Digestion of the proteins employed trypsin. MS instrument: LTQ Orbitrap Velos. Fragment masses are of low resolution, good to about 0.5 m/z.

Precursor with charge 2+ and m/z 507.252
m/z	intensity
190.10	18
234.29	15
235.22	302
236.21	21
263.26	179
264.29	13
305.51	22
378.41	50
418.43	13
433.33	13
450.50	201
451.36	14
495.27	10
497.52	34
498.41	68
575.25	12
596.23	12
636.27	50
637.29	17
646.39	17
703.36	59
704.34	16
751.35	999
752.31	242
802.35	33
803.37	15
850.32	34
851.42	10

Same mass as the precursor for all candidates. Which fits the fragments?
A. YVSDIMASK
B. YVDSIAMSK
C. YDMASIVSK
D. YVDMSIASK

Choice D, YVDMSIASK. Match counts for b and y ions: 5 for A, 6 for B, 2 for C and 9 for D.

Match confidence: confident, 99%
Assignments:
m/z 234.29: y2 +SK
m/z 305.51: y3 +A
m/z 636.27: y6 +MSI
m/z 751.35: y7 +D
m/z 263.26: b2 +YV
m/z 378.41: b3 +D
m/z 235.22: a2
m/z 498.41: parent-H2O++
m/z 637.29: y6 isotope
m/z 752.31: y7 isotope